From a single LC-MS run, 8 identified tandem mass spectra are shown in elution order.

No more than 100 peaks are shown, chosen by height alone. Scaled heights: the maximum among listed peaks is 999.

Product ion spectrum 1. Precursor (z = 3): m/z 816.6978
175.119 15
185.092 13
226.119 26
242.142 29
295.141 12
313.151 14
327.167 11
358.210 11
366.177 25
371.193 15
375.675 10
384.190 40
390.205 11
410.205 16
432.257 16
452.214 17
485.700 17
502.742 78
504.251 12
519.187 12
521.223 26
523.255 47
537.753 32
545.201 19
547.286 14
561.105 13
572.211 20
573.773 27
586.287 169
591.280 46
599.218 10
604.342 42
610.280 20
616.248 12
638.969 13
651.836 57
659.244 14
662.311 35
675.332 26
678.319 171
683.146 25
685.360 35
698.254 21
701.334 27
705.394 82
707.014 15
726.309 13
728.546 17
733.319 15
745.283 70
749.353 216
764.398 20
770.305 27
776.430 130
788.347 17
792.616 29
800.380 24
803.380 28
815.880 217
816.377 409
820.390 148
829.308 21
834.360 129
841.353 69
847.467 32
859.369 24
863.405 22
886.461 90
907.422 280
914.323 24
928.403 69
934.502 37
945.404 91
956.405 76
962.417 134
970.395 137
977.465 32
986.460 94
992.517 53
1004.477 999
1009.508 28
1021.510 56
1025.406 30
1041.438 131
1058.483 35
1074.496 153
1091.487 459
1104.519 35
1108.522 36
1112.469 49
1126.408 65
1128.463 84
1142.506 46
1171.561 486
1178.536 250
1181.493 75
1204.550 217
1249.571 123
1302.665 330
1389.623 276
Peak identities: 175.12 y1, 185.09 SP internal, 226.12 APG internal, 295.14 b4-H2O, 313.15 b4, 327.17 PSAA internal, 366.18 b5-H2O, 384.19 b5, 390.21 y3, 452.21 PGAPE internal, 502.74 y10++, 504.25 y4, 523.26 PGAPEA internal, 537.75 y11-NH3++, 545.20 PEASC(cam) internal, 591.28 y5, 610.28 b7, 678.32 y6, 749.35 y7, 820.39 y8, 907.42 y9, 986.46 y10-H2O, 1004.48 y10, 1074.50 y11-NH3, 1128.46 b12, 1178.54 y12, 1181.49 b13-H2O, 1249.57 y13
Peptide: SAPGAPEASC(cam)AEAASSPSAASSNSQR (0.99)
Modifications: carbamidomethylation on C10; Error: +3.9 ppm; Termini: one end was not made by the enzyme

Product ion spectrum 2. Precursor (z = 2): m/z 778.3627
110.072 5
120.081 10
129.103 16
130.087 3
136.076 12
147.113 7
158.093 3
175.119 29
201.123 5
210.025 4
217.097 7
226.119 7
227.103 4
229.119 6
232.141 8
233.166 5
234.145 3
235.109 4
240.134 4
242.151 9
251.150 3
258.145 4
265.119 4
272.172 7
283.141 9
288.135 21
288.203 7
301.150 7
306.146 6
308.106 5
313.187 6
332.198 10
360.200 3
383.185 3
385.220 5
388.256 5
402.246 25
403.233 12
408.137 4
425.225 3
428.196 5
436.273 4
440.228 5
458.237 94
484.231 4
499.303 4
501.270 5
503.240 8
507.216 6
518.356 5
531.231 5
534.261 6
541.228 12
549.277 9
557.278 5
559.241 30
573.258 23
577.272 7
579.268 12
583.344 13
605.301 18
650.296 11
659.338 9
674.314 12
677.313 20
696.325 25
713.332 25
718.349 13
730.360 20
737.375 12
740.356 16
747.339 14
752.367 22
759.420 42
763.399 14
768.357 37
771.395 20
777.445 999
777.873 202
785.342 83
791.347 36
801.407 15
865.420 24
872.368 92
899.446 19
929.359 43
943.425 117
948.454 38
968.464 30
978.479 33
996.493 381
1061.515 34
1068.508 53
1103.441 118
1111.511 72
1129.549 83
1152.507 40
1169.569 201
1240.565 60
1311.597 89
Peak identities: 120.08 immonium F, 158.09 y1-NH3, 175.12 y1, 226.12 b2-H2O, 227.10 b2-NH3, 232.14 y2, 288.14 FSA-H2O internal, 306.15 FSA internal, 360.20 y4, 541.23 b5-H2O, 559.24 b5, 605.30 y7, 752.37 y8, 785.34 b7-H2O, 899.45 y9, 978.48 y10-H2O, 996.49 y10, 1111.51 y11, 1240.57 y12, 1311.60 y13
Peptide: KDAEDPFFSASGAGR picked at isotope +1 (0.99)
Modifications: none

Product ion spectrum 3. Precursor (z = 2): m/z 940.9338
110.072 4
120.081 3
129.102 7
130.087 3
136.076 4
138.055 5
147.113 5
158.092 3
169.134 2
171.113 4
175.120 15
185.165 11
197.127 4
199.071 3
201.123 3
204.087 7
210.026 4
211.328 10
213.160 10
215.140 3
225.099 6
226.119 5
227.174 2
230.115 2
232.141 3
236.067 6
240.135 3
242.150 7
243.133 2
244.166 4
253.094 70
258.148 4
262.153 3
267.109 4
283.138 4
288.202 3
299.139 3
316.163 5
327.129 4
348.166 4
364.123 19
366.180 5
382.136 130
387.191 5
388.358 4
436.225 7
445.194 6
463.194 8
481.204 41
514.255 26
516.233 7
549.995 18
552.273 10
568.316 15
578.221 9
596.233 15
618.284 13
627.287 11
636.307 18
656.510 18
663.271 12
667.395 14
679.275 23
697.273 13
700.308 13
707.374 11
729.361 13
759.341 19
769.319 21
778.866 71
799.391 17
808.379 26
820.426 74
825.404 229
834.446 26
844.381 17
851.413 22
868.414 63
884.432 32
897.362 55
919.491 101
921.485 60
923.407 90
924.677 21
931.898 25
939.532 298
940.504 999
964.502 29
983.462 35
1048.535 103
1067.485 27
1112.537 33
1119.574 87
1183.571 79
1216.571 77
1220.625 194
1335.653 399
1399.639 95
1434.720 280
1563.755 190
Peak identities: 110.07 immonium H, 136.08 immonium Y, 158.09 y1-NH3, 175.12 y1, 225.10 a2, 253.09 b2, 348.17 HEV-H2O internal, 364.12 b3-H2O, 366.18 HEV internal, 382.14 b3, 387.19 VDTA internal, 445.19 EVDT internal, 463.19 b4-H2O, 481.20 b4, 578.22 b5-H2O, 596.23 b5, 636.31 y5-CH4SO, 679.28 b6-H2O, 697.27 b6, 700.31 y5, 820.43 y7-CH4SO, 844.38 b15-H2O++, 884.43 y7, 897.36 b8, 931.90 p-NH3++, 1112.54 y9, 1119.57 y10-CH4SO, 1183.57 y10, 1220.63 y11-CH4SO, 1335.65 y12-CH4SO, 1399.64 y12, 1434.72 y13-CH4SO
Peptide: DHEVDTAEVALYNTM(ox)R picked at isotope +1 (0.99)
Modifications: oxidation on M15

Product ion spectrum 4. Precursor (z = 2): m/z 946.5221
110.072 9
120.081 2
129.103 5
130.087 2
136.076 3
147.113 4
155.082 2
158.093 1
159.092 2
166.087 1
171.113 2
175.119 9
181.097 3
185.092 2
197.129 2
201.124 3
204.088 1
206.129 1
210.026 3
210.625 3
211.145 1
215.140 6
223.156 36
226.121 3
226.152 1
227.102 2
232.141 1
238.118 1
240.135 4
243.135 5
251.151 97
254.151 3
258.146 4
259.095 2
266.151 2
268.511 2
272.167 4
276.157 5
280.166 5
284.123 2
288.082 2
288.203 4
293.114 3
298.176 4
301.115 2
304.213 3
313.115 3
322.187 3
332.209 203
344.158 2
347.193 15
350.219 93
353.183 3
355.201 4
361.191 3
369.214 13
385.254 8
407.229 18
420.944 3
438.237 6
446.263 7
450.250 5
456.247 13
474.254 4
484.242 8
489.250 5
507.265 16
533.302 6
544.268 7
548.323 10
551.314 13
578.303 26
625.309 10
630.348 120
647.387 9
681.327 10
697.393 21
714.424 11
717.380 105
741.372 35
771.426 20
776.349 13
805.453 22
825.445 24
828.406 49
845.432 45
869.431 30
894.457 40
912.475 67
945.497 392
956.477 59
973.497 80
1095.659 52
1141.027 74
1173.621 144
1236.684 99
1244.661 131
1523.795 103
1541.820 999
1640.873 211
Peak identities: 110.07 immonium H, 129.10 y1-H2O, 130.09 y1-NH3, 147.11 y1, 171.11 VA internal, 185.09 SP internal, 197.13 VP internal, 201.12 TV internal, 223.16 a2, 251.15 b2, 258.15 y2-H2O, 276.16 y2, 280.17 VPT-H2O internal, 298.18 VPT internal, 332.21 b3-H2O, 344.16 QQS internal, 347.19 y3, 350.22 b3, 355.20 PSVA internal, 369.21 PTVA internal, 446.26 y4, 456.25 PTVAS internal, 484.24 PSVAE internal, 533.30 y5, 548.32 b5, 578.30 y11-H2O++, 630.35 y6, 647.39 b6, 717.38 y7, 771.43 y15++, 805.45 b8, 828.41 y8-NH3, 845.43 y8, 956.48 y9-NH3, 973.50 y9, 1173.62 y11, 1244.66 y12, 1523.80 y15-H2O, 1541.82 y15, 1640.87 y16
Peptide: HLVPTVASLQQSPSVAEK picked at isotope +1 (0.99)
Modifications: none

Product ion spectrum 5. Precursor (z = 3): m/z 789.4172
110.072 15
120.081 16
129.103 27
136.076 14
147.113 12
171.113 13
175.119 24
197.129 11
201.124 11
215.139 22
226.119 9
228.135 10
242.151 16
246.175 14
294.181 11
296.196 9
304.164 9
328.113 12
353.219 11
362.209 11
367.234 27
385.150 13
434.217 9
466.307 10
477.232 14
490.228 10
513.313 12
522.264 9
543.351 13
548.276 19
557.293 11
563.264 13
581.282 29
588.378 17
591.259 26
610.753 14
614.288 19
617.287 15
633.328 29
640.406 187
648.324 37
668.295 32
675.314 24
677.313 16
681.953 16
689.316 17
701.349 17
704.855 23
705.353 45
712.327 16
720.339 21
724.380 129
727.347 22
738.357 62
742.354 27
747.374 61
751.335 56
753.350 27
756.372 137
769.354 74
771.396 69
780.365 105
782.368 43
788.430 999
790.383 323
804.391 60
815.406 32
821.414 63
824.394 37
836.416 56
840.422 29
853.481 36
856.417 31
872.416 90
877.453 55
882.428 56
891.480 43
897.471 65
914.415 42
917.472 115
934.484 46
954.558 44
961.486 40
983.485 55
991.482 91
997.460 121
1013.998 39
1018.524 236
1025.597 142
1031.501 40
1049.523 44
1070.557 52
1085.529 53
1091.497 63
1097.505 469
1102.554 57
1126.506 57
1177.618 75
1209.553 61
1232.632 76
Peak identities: 110.07 immonium H, 129.10 y1-H2O, 147.11 y1, 215.14 y4-NH3++, 294.18 PPV internal, 434.22 b4-H2O, 490.23 b9-H2O++, 513.31 y10++, 543.35 y5, 614.29 b11++, 640.41 y6, 668.30 b6, 751.34 b7-H2O, 769.35 b7, 882.43 b8, 891.48 y17-NH3++, 954.56 y9, 997.46 b9, 1025.60 y10, 1126.51 b10, 1209.55 b11-H2O
Peptide: HQSVDTTIDETIAEGKPPVSLK picked at isotope +1 (0.99)
Modifications: none

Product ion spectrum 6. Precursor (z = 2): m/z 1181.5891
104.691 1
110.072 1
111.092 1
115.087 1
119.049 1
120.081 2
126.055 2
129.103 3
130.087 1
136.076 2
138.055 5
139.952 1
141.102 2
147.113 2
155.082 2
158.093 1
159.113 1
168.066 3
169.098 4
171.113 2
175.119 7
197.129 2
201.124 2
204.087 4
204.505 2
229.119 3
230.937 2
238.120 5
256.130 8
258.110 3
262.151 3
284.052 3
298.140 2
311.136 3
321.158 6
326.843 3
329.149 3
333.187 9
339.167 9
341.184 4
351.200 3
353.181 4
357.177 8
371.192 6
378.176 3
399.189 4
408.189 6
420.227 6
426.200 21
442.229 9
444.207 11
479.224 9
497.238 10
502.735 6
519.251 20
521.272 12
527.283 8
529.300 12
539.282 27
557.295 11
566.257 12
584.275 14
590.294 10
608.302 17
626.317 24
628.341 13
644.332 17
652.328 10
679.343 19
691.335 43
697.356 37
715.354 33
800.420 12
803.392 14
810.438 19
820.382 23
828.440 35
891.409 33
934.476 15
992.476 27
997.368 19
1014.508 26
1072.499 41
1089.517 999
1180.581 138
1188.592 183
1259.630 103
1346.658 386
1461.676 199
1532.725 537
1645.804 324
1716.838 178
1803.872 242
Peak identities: 141.10 a2, 158.09 y1-NH3, 169.10 b2, 171.11 AV internal, 175.12 y1, 197.13 VP internal, 201.12 SL internal, 238.12 b3-H2O, 256.13 b3, 258.11 AGE internal, 262.15 y2, 333.19 y3, 339.17 b4-H2O, 357.18 b4, 371.19 ALAD internal, 399.19 PTAE internal, 426.20 b5-H2O, 444.21 b5, 519.25 y5, 529.30 a6, 539.28 b6-H2O, 557.30 b6, 590.29 y6, 626.32 b7-H2O, 644.33 b7, 691.34 y7, 697.36 b8-H2O, 715.35 b8, 810.44 b9-H2O, 820.38 y8, 828.44 b9, 891.41 y9, 992.48 y10, 1014.51 b11, 1072.50 y11-NH3, 1089.52 y11, 1180.58 p++, 1188.59 y12, 1259.63 y13, 1346.66 y14, 1461.68 y15, 1532.73 y16, 1645.80 y17, 1716.84 y18, 1803.87 y19
Peptide: PASTSLSALADSAVPTAETAGEASR picked at isotope +2 (0.98)
Modifications: none

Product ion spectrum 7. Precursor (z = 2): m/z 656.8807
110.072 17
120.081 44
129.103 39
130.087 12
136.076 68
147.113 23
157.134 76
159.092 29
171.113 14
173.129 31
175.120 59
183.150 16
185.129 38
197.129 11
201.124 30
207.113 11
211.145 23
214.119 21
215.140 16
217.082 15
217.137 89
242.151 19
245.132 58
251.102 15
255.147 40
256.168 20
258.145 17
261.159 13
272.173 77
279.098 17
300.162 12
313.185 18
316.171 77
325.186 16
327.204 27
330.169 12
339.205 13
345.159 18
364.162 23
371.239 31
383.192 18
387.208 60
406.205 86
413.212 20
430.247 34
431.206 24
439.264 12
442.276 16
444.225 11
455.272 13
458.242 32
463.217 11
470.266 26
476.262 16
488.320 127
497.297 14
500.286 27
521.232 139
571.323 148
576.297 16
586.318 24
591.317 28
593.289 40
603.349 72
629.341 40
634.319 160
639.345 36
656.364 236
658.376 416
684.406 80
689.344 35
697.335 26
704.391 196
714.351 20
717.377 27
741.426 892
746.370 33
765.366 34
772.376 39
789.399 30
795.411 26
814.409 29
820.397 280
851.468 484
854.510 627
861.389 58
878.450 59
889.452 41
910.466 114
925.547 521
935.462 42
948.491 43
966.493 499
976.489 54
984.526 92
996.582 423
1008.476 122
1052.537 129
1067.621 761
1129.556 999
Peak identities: 157.13 LA-CO internal, 171.11 IG internal, 175.12 y1, 185.13 LA internal, 197.13 VP internal, 214.12 AAA internal, 217.14 a2, 242.15 AIG internal, 245.13 b2, 255.15 y2-NH3, 256.17 LAA internal, 272.17 y2, 313.19 AAIG internal, 316.17 b3, 327.20 LAAA internal, 371.24 y3, 387.21 b4, 430.25 a5, 458.24 b5, 500.29 y4, 571.32 b6, 684.41 y6, 741.43 b8, 854.51 y8, 925.55 y9, 996.58 y10, 1067.62 y11
Peptide: MLAAAIGIAEVPR picked at isotope +1 (0.99)
Modifications: none

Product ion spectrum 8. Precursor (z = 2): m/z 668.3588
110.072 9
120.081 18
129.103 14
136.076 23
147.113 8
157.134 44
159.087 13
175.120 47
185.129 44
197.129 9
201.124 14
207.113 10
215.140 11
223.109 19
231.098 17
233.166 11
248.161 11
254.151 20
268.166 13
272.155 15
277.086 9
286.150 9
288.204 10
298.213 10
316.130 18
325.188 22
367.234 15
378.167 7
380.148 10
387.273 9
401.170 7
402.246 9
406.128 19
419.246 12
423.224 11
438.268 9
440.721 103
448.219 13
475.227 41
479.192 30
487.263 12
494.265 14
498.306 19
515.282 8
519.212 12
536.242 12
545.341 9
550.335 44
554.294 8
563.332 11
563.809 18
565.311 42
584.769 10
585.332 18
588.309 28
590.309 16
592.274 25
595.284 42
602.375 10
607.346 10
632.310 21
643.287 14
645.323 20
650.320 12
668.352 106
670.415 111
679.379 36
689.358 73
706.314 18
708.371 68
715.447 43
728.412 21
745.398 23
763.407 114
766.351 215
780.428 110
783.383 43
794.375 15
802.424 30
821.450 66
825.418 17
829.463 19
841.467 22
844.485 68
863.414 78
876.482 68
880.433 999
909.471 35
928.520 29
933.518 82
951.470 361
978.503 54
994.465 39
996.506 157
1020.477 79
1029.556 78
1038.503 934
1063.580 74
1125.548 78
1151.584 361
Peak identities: 136.08 immonium Y, 157.13 a2, 175.12 y1, 185.13 b2, 201.12 LS internal, 298.21 b3, 316.13 PW(diox) internal, 367.23 b4-H2O, 402.25 y3, 438.27 b5-H2O, 440.72 y6++, 479.19 PW(diox)Y internal, 565.31 y4, 592.27 PW(diox)YL internal, 766.35 y5-NH3, 783.38 y5, 863.41 y6-NH3, 880.43 y6, 951.47 y7, 1038.50 y8, 1151.58 y9
Peptide: ALLSAPW(diox)YLNR (0.90)
Modifications: dioxidation on W7; Error: +3.6 ppm

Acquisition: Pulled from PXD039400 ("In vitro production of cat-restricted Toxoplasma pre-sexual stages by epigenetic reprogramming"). The study covers Homo sapiens and Toxoplasma gondii RH. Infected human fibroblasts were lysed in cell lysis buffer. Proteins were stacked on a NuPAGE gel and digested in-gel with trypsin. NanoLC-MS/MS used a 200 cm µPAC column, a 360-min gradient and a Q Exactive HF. Recorded for this sample: strain: RH AP2XII-1 mAID / AP2XI-2 mAID; material: infected human foreskin fibroblast cells; genotype: AP2XII-1 and AP2XI-2 conditional double knockdown (auxin-inducible degron); treatment: indole-3-acetic acid (AP2 depletion); time: 48 h; medium: DMEM with 10% fetal bovine serum. Cleavage enzyme: trypsin. The spectra were recorded on Q Exactive HF.